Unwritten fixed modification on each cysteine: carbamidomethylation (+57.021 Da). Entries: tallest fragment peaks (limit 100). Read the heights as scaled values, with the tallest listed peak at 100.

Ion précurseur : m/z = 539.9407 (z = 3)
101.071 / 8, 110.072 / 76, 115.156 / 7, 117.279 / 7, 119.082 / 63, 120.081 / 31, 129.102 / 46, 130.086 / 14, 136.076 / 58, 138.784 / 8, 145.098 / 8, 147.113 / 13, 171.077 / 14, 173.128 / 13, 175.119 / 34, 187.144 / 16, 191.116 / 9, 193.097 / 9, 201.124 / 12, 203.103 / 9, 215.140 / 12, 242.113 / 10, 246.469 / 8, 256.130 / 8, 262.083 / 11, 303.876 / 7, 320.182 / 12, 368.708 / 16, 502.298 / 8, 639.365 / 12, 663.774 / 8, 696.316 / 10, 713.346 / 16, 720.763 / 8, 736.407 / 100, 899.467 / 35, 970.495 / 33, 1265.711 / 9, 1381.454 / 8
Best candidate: TCATTIAYPHEVVR 99%
PTMs: only the fixed ones
Chemical formula: C70H112N20O22S
Explained intensity: 57%
Bond coverage: 7 of 13
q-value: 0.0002
Protein: Solute carrier family 25 member 36 (SLC25A36, Q96CQ1)
Species: Homo sapiens
Neutral mass: 1616.800 Da
Identified fragments:
110.072,H immonium
136.076,Y immonium
175.119,y1
187.144,int TI-CO
203.103,int TT
215.140,int TI
262.083,b2
320.182,y5++
368.708,y6++
502.298,y4
639.365,y5
713.346,b13-H2O++
736.407,y6
899.467,y7
970.495,y8

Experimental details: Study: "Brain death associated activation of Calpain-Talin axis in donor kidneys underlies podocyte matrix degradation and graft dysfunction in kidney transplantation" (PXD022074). Species of origin: Homo sapiens. Peptides were generated by digestion with trypsin. The peptides were measured on Q Exactive HF.